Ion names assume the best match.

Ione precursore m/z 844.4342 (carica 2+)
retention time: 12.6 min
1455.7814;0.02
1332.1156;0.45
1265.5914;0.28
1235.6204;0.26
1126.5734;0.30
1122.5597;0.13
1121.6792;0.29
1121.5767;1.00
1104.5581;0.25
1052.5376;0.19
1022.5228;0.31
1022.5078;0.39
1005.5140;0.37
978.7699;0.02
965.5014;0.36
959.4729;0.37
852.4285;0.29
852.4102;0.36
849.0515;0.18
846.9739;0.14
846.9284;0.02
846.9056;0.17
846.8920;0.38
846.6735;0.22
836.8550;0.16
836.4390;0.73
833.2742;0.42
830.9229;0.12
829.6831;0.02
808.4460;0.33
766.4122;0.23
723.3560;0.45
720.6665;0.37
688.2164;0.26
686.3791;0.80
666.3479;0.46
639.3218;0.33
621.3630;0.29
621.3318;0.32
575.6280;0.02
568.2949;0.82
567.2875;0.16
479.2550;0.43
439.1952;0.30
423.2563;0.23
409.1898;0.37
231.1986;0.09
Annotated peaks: 639.32 y5+ | 852.43 y7+ +NV | 965.50 y8+ +I | 1022.52 y9+ +G | 1121.58 y10+ +V | 686.38 y12++ +HL | 666.35 b5+ | 723.36 b6+ +G | 836.44 b7+ +I | 1005.51 y9-NH3+ | 1104.56 y10-NH3+ | 567.29 b10-NH3++ | 808.45 a7+
Candidate peptides:
  (+57.02)-VC(+57.02)HLVGINVTDFTR (very low)
Neutral mass: 1686.854 Da

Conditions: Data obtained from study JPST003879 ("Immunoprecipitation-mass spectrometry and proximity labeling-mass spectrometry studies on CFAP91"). The sample was obtained from Mus musculus. The digest was prepared with trypsin.